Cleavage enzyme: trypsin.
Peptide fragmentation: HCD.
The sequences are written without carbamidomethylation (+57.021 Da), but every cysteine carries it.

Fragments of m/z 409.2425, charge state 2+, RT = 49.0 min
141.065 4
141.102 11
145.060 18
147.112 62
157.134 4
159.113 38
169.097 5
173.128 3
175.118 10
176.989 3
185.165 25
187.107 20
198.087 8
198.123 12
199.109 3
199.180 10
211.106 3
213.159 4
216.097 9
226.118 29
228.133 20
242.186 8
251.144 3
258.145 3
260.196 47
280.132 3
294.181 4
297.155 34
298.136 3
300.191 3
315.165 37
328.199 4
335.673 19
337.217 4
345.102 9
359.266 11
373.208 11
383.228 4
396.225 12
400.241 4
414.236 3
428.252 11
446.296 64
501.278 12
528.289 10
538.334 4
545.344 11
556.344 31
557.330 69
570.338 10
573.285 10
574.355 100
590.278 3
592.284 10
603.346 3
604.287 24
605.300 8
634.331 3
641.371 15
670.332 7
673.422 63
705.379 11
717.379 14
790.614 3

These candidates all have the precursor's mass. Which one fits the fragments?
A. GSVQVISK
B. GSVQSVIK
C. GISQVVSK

(B)
The matched b and y ions number 6 for A, 8 for B and 2 for C.

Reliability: high, 99%
Peak identities: [(147.112, "y1+"), (260.196, "y2+"), (359.266, "y3+"), (446.296, "y4+"), (574.355, "y5+"), (673.422, "y6+"), (337.217, "y6++"), (145.060, "b2+"), (242.186, "y2-H2O+"), (556.344, "y5-H2O+"), (557.330, "y5-NH3+"), (226.118, "b3-H2O+"), (159.113, "internal SV-CO"), (169.097, "internal SV-H2O"), (185.165, "internal VI-CO"), (187.107, "internal SV"), (198.087, "internal QS-H2O"), (213.159, "internal VI"), (216.097, "internal QS"), (228.133, "internal VQ"), (297.155, "internal SVQ-H2O"), (300.191, "internal SVI"), (315.165, "internal SVQ"), (414.236, "internal VQSV"), (428.252, "internal QSVI")]